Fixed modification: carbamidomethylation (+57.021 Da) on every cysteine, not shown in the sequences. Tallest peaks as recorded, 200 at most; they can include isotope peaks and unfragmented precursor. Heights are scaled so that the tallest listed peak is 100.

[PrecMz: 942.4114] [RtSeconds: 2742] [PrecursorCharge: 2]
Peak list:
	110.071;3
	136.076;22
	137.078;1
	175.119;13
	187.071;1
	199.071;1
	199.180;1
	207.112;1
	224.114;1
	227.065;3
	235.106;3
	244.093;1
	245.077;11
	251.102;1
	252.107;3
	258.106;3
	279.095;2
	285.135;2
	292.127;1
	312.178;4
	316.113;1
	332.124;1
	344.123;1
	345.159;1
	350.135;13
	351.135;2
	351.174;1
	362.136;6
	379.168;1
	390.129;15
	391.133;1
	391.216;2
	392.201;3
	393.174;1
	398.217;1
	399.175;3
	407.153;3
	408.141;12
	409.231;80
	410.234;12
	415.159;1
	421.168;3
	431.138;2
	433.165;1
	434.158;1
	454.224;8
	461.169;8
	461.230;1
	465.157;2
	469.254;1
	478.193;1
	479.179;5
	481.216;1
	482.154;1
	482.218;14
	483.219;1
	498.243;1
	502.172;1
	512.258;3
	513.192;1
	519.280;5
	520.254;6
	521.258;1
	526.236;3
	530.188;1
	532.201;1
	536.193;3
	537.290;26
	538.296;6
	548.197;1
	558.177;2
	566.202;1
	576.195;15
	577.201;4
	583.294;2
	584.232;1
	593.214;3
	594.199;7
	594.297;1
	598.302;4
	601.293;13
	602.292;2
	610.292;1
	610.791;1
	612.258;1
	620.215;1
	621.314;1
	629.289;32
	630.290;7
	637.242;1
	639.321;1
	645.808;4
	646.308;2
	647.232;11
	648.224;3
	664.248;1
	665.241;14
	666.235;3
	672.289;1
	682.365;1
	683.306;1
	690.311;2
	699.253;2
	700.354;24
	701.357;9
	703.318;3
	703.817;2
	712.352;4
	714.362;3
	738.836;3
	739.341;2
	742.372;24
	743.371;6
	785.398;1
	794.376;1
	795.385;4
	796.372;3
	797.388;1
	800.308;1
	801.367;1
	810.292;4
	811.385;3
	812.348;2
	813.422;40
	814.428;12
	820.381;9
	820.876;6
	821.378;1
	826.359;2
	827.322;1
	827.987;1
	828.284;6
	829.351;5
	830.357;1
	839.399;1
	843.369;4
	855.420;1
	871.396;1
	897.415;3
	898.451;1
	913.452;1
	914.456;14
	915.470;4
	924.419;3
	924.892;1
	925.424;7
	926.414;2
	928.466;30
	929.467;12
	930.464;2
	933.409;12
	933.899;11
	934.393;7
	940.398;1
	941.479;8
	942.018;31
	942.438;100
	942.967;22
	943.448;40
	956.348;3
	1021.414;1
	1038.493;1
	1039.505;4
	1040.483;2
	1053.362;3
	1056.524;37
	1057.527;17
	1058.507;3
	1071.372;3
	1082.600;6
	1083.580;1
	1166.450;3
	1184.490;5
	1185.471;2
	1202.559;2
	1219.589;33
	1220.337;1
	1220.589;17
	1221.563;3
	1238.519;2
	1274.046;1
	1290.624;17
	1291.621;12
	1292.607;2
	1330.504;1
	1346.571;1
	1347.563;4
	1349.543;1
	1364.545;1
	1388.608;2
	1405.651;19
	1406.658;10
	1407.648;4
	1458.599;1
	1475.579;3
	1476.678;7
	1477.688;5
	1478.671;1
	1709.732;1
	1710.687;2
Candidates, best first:
* EDYADAYQDLYQPHR (confident)
Mods: none
Calculated mass: 1882.8122 Da
Precursor error: -2.1 ppm
Share of listed intensity explained: 52%
Cleavages seen: 12 of 14
Observed mass: 1882.808 Da
Residues whose order the peaks leave open: E1-D2, D9-L10
Peak identities: 110.071 H immonium, 136.076 Y immonium, 137.078 Y immonium isotope, 175.119 y1+, 187.071 int. AD, 207.112 int. YA-CO, 227.065 b2-H2O+, 235.106 int. YA, 244.093 int. QD, 245.077 b2+, 258.106 int. ADA, 292.127 int. YQ, 312.178 y2+, 350.135 int. DYA, 390.129 b3-H2O+, 391.133 b3-H2O+ isotope, 392.201 y3-NH3+, 407.153 int. YQD, 408.141 b3+, 409.231 y3+, 410.234 y3+ isotope, 461.169 b4-H2O+, 478.193 int. DAYQ, 479.179 b4+, 519.280 y4-H2O+, 537.290 y4+, 538.296 y4+ isotope, 576.195 b5-H2O+, 577.201 b5-H2O+ isotope, 594.199 b5+, 601.293 y9-H2O++, 610.292 y9++, 610.791 y9++ isotope, 645.808 y10++, 646.308 y10++ isotope, 647.232 b6-H2O+, 665.241 b6+, 700.354 y5+, 701.357 y5+ isotope, 810.292 b7-H2O+, 820.381 y13++, 820.876 y13++ isotope, 821.378 y13++ 2nd isotope, 928.466 y7+, 929.467 y7+ isotope, 930.464 y7+ 2nd isotope, 933.409 precursor-H2O++, 933.899 precursor-NH3++, 934.393 precursor-NH3++ isotope, 1039.505 y8-NH3+, 1056.524 y8+, 1057.527 y8+ isotope, 1184.490 b10+, 1202.559 y9-NH3+, 1219.589 y9+, 1220.589 y9+ isotope, 1290.624 y10+, 1291.621 y10+ isotope, 1330.504 b11-NH3+, 1388.608 y11-NH3+, 1405.651 y11+, 1406.658 y11+ isotope, 1476.678 y12+, 1477.688 y12+ isotope

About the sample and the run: Taxonomy: Homo sapiens. Note that fragmentation was by HCD.